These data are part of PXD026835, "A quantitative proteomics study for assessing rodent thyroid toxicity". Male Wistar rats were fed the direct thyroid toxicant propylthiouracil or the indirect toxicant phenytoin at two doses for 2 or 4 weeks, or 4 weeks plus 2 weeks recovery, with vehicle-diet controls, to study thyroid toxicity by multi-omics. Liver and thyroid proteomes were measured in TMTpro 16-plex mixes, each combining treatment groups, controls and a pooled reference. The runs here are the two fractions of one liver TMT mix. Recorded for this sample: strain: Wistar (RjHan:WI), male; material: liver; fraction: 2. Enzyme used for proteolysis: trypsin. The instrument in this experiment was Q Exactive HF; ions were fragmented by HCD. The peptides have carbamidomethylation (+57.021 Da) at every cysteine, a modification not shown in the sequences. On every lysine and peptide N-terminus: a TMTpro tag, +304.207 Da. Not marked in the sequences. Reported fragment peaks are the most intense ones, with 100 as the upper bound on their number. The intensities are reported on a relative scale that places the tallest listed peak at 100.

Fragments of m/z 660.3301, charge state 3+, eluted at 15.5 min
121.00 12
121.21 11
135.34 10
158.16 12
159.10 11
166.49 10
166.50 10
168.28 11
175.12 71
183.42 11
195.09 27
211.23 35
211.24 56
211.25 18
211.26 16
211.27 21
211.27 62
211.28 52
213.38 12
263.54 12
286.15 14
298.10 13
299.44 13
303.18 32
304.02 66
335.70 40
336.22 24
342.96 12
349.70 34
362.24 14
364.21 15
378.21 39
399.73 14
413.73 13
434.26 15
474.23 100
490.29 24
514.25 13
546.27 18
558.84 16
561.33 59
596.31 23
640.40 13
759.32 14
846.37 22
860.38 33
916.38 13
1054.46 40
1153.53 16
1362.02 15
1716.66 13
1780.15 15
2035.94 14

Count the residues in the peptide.
It has 17 residues.

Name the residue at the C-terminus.
R, arginine.

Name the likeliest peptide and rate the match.
GQAHGAVGHGEQGGEQR (confidence 0.99)

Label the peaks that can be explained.
* 175.12 = y1
* 286.15 = y2-NH3
* 303.18 = y2
* 349.70 = b4^2+
* 362.24 = b1
* 378.21 = b5^2+
* 413.73 = b6^2+
* 490.29 = b2
* 546.27 = y5
* 561.33 = b3
* 860.38 = y8
* 1054.46 = y10
* 1153.53 = y11

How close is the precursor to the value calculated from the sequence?
The theoretical value, m/z 660.3303, yields a relative error of -0.3 ppm.

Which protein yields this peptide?
N-terminal amino-acid N(alpha)-acetyltransferase NatA (Naa10, A0A8I6A9B2), residues 211 to 227.

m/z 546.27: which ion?
m/z 546.27 represents y5, namely the last 5 residues (GGEQR), charge 1+.